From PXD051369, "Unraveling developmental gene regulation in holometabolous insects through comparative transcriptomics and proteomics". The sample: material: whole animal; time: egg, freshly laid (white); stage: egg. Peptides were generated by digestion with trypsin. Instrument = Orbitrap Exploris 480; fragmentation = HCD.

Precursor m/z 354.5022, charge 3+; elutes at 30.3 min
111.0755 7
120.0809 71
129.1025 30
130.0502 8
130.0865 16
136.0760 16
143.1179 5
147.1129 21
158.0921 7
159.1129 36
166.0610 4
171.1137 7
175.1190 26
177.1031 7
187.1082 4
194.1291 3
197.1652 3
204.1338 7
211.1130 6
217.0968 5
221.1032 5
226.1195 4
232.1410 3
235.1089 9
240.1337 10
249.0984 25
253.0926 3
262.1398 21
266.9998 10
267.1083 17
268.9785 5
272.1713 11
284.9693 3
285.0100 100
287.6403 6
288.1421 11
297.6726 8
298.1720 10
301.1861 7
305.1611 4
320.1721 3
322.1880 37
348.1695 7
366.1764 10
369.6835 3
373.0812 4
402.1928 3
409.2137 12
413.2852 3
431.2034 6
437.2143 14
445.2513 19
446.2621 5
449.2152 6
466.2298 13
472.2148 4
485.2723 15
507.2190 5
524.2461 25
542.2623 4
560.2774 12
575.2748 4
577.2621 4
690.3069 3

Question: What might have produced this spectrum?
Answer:
1) EHVTEGFDK [very high]

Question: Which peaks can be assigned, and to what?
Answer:
mz,ion
120.0809,immonium F
129.1025,y1-H2O
130.0865,y1-NH3
147.1129,y1
249.0984,b2-H2O
262.1398,y2
267.1083,b2
348.1695,b3-H2O
366.1764,b3
449.2152,b4-H2O
466.2298,y4
577.2621,y5-H2O

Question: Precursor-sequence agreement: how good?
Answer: That is an error of +2.1 ppm, since the calculated m/z is 354.5015.